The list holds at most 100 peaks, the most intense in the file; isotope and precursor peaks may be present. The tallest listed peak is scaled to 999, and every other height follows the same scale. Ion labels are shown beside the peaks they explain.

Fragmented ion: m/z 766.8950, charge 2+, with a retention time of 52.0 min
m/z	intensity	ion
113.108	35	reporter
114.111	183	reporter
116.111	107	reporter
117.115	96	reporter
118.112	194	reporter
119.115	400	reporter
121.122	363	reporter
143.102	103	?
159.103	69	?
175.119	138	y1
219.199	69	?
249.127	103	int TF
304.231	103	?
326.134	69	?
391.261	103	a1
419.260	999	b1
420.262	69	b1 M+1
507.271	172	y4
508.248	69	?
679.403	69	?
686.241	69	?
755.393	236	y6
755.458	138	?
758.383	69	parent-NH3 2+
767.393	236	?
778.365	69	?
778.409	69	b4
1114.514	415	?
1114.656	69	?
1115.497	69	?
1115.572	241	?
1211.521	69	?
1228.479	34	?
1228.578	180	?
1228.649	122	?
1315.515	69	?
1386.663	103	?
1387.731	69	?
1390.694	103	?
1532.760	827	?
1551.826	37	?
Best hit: [+304.2054]-NPFDTFFGQR
Est. probability: 90%
Molecular formula: C64[13C]7H101N18[15N]O19
Calculated monoisotopic mass: 1531.7726 Da
Mass error: +1.8 ppm
Explained intensity: 49%
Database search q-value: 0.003
Order not fixed by the main ion series: P2-D4, T5-F6, F7-Q9

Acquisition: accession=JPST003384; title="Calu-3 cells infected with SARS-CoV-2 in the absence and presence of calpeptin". The sample material stems from Homo sapiens. The sample: strain: Calu-3; material: cells. Cleavage enzyme: trypsin. Recorded on TripleTOF 5600.